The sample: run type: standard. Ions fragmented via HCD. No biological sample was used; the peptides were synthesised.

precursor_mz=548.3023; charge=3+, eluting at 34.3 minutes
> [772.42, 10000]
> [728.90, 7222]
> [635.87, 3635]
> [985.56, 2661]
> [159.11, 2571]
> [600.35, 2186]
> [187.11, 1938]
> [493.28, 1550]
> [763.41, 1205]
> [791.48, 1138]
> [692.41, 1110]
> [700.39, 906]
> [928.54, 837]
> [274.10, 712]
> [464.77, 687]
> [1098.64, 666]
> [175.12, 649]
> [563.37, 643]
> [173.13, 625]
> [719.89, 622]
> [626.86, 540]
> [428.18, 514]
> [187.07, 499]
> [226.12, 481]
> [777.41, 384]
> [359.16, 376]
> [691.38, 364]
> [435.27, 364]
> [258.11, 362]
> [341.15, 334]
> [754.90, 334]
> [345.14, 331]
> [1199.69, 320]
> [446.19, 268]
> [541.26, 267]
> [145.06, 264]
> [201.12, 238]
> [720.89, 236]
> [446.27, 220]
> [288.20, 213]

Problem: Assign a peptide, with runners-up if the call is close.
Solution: VSGEATIGHVEKFLR
Reliability: 0.99

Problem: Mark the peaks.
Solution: 145.06 int. SG | 159.11 a2 | 175.12 y1 | 187.07 int. GE | 187.11 b2 | 226.12 b3-H2O | 258.11 int. GEA | 274.10 int. SGE | 288.20 y2 | 345.14 int. SGEA | 359.16 int. GEAT | 435.27 y3 | 464.77 y7++ | 493.28 y8++ | 563.37 y4 | 600.35 y10++ | 626.86 y11-H2O++ | 635.87 y11++ | 691.38 y12-H2O++ | 692.41 y5 | 700.39 y12++ | 719.89 y13-H2O++ | 728.90 y13++ | 763.41 y14-H2O++ | 772.42 y14++ | 791.48 y6 | 928.54 y7 | 985.56 y8 | 1098.64 y9 | 1199.69 y10

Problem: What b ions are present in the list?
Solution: b2.

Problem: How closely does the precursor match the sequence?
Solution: Theoretical m/z = 548.3019, thus error = +0.7 ppm.

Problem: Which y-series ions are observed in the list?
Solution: y1, y2, y3, y4, y5, y6, y7, y8, y9, y10, y11, y12, y13 and y14.

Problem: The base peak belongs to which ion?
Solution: Ion y14++ is the peak at m/z 772.42: the last 14 residues (SGEATIGHVEKFLR), charge 2+.